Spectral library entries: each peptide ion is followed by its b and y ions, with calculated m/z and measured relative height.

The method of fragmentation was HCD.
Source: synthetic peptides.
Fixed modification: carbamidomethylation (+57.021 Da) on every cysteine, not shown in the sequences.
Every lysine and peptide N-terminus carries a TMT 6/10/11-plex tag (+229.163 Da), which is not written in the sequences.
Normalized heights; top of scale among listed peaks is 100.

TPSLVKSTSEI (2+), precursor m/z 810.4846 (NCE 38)
- [331.218:100] b1
- [1289.751:56] y10
- [680.416:22] b9^2+
- [744.937:22] b10^2+
- [628.387:19] b4
- [893.514:19] y6
- [727.455:18] b5
- [586.376:12] b7^2+
- [542.860:10] b6^2+
- [992.583:10] y7
- [515.303:9] b3
- [636.900:7] b8^2+
- [1105.667:7] y8

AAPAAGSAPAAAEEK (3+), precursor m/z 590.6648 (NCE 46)
- [540.334:100] b4
- [372.244:88] b2
- [376.276:54] y1
- [505.318:44] y2
- [301.207:34] b1
- [668.393:34] b6
- [705.398:33] y4
- [755.425:32] b7
- [634.361:31] y3
- [611.371:25] b5
- [826.462:24] b8
- [776.435:21] y5
- [847.472:15] y6
- [944.525:13] y7
- [469.297:6] b3

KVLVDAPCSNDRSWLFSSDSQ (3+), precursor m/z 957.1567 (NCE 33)
- [507.342:100] b5^2+
- [542.860:31] b6^2+
- [234.108:27] y2
- [147.076:24] y1
- [1013.676:23] b5
- [400.294:20] b3^2+
- [1100.601:19] b15^2+
- [1174.135:16] b16^2+
- [1044.059:13] b14^2+
- [449.828:12] b4^2+
- [1318.681:11] b19^2+
- [1084.713:9] b6
- [343.752:8] b2^2+
- [523.199:7] y5
- [587.428:6] b1
- [829.453:6] b11^2+
- [1217.651:6] b17^2+
- [349.135:5] y3
- [670.268:5] y6
- [907.503:5] b12^2+
- [294.218:4] b1^2+
- [436.167:4] y4
- [671.402:4] b8^2+
- [686.497:4] b2
- [799.581:4] b3
- [898.649:4] b4
- [1212.564:4] y10
- [591.387:3] b7^2+
- [1261.167:3] b18^2+
- [714.918:2] b9^2+
- [1362.197:2] b20^2+
- [1785.750:2] y15
- [771.939:1] b10^2+
- [893.378:1] y15^2+
- [1856.787:1] y16

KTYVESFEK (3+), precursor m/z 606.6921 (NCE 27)
- [540.329:100] b5^2+
- [475.807:68] b4^2+
- [426.273:57] b3^2+
- [583.845:51] b6^2+
- [739.419:46] y4
- [868.461:41] y5
- [505.318:38] y2
- [376.276:32] y1
- [721.900:30] b8^2+
- [657.379:27] b7^2+
- [652.387:24] y3
- [967.530:16] y6

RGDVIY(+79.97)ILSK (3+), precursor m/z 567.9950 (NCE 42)
- [279.664:100] b3^2+
- [463.308:43] y2
- [507.255:36] b6^2+
- [385.740:35] b5^2+
- [576.392:27] y3
- [329.198:25] b4^2+
- [376.276:16] y1
- [558.320:12] b3
- [657.388:8] b4
- [689.476:8] y4
- [770.472:5] b5
- [932.506:4] y5
- [563.797:3] b7^2+
- [1013.502:3] b6
- [193.639:1] b1^2+
- [222.150:1] b2^2+
- [1045.590:1] y6